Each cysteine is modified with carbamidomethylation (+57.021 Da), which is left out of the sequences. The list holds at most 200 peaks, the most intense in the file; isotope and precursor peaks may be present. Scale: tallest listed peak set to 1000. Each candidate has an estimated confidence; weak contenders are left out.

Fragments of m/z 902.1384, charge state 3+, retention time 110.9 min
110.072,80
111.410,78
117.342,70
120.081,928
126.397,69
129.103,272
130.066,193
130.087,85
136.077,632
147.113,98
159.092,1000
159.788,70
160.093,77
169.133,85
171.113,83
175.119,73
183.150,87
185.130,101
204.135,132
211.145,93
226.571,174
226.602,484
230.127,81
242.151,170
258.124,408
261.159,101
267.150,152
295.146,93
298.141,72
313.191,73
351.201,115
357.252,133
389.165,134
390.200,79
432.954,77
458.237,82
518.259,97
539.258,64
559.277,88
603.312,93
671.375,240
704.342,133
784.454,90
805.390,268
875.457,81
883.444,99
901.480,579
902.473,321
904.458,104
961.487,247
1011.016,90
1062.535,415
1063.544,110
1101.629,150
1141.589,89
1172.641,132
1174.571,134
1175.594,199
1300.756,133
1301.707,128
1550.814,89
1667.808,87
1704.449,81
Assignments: 129.103 is y1-H2O; 130.087 is y1-NH3; 147.113 is y1; 159.092 is immonium W; 160.093 is immonium W 13C; 204.135 is y2; 230.127 is a2; 242.151 is int(LGA); 258.124 is b2; 389.165 is b3; 390.200 is y4; 518.259 is y5; 704.342 is y6; 805.390 is y7; 904.458 is y8; 961.487 is y9; 1062.535 is y10; 1063.544 is y10 13C; 1175.594 is y11
Proposed peptides:
1. WAMLATLGALSVEWLTGVTWQDAGK (99%)
Chemical formula: C125H190N30O35S; Precursor error: +7.5 ppm; Explained intensity: 37%; Measured neutral mass: 2703.393 Da

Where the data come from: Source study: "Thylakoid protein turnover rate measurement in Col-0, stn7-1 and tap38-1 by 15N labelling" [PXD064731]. Organism(s): Arabidopsis thaliana. Recorded for this sample: strain: Col-0; genotype: wild type; treatment: 15N metabolic labelling. Enzymatic digestion was performed using trypsin. Data were collected with HCD fragmentation on Orbitrap Exploris 240.